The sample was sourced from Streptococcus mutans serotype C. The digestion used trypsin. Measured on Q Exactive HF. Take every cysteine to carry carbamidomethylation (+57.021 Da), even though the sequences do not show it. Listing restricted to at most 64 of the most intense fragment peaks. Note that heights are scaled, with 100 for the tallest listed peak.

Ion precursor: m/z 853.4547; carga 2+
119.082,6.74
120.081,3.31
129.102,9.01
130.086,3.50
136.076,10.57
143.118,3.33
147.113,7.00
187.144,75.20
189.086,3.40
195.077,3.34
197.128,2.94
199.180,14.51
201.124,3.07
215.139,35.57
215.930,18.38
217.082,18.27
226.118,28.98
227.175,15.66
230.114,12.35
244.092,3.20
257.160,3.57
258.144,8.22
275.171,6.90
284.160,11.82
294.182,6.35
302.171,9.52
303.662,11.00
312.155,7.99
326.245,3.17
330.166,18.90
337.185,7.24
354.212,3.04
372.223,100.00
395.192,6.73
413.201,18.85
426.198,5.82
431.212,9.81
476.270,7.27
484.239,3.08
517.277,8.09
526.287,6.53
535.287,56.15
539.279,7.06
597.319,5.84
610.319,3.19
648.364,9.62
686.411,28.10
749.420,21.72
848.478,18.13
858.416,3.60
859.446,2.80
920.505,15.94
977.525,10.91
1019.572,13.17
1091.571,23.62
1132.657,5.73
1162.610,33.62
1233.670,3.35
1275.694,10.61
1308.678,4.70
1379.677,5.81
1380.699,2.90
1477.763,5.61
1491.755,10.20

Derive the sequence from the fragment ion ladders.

The precursor appears at m/z 853.4547 with charge 2+; its neutral mass is 1704.895 Da.

We read the y series from the C-terminus, starting from water plus a proton (19.018):
y1 147.113: +128.095 = K
y2 275.171: +128.058 = Q
y3 372.223: +97.052 = P
y4 535.287: +163.064 = Y
y5 648.364: +113.077 = L/I
y6 749.420: +101.056 = T
y7 848.478: +99.058 = V
y8 977.525: +129.047 = E
y9 1091.571: +114.046 = N
y10 1162.610: +71.039 = A
y11 1275.694: +113.084 = L/I
y13 1491.755: +216.061 = tentatively D + T, or E + S, order unknown
From the final y ion to the full peptide (MH+): 214.15 = tentatively L/I + T, order unknown

b ladder, starting at 1.007 for a proton, read from the N-terminus:
b2 215.139: +214.132 = tentatively L/I + T, order unknown
b3 302.171: +87.032 = S
b4 431.212: +129.041 = E
b ion 858.416: +427.204 = an unassigned stretch

The steps fix (214.132 Da)SELANEVTLYPQK, where a mass stands for residues that they leave open. I and L are not distinguished.

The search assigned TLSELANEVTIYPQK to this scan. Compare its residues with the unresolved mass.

TL weighs 214.132, for the gap of 214.132.
Its calculated mass is 1704.893 Da, and the precursor gives 1704.895.

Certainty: very high
Peak identities: 147.113 y1, 275.171 y2, 372.223 y3, 535.287 y4, 648.364 y5, 749.420 y6, 848.478 y7, 977.525 y8, 1091.571 y9, 1162.610 y10, 1275.694 y11, 1491.755 y13, 215.139 b2, 302.171 b3, 431.212 b4, 858.416 b8, 129.102 y1-H2O, 130.086 y1-NH3, 257.160 y2-H2O, 258.144 y2-NH3, 354.212 y3-H2O, 517.277 y4-H2O, 197.128 b2-H2O, 284.160 b3-H2O, 413.201 b4-H2O, 526.287 b5-H2O, 597.319 b6-H2O, 187.144 a2, 189.086 SE-CO internal, 201.124 LS internal, 217.082 SE internal, 226.118 PQ internal, 244.092 NE internal, 312.155 LSE-H2O internal, 330.166 LSE internal, 136.076 imm. Y